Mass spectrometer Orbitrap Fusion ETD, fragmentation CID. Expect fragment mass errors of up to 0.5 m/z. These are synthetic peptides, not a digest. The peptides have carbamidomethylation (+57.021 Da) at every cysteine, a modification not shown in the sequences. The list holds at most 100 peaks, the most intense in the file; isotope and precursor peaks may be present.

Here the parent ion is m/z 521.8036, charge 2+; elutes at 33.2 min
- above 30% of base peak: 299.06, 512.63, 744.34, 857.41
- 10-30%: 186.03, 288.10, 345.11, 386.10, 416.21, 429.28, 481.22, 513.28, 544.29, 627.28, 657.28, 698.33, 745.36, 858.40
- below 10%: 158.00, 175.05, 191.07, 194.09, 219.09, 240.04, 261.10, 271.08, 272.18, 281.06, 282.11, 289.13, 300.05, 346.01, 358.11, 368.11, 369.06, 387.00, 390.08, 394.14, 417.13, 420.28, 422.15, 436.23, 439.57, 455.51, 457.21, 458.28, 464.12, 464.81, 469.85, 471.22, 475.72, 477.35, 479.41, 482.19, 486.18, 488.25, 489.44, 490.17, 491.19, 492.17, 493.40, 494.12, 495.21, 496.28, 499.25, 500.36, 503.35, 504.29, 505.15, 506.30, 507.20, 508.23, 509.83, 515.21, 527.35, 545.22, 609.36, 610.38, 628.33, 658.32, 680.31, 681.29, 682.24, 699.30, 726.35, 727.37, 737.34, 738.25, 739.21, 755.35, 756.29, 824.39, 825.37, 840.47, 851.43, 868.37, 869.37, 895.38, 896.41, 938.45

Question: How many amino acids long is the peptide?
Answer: Number of residues: 10.

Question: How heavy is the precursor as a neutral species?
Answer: The value is 1041.593 Da, the product of (m/z − 1.00728) and 2.

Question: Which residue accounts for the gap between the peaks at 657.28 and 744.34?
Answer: The peaks are 87.06 apart, matching serine (S) with residue mass 87.03.

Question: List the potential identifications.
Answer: NALSLQAGLR - very high, 99%

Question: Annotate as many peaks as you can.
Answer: {"744.34": "y7", "857.41": "y8", "512.63": "p-H2O²⁺", "299.06": "b3", "544.29": "y5", "657.28": "y6", "745.36": "y7 isotope", "416.21": "y4", "345.11": "y3", "429.28": "y8²⁺", "386.10": "b4", "481.22": "b5-H2O", "288.10": "y2", "858.40": "y8 isotope", "698.33": "b7", "627.28": "b6", "186.03": "b2", "499.25": "b5", "868.37": "b9", "658.32": "y6 isotope", "755.35": "b8", "681.29": "b7-NH3", "368.11": "b4-H2O", "464.81": "y9²⁺", "281.06": "b3-H2O", "738.25": "b8-NH3", "175.05": "y1", "545.22": "y5 isotope", "417.13": "y4 isotope", "628.33": "b6 isotope", "699.30": "b7 isotope", "387.00": "b4 isotope", "869.37": "b9 isotope", "500.36": "b5 isotope", "756.29": "b8 isotope", "682.24": "b7-NH3 isotope", "739.21": "b8-NH3 isotope"}

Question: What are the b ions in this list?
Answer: b2, b3, b4, b5, b6, b7, b8 and b9.

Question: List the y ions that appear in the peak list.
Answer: y1, y2, y3, y4, y5, y6, y7, y8 and y9.

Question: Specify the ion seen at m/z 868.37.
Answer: The signal at m/z 868.37 is annotated b9: the first 9 residues (NALSLQAGL), charge 1+.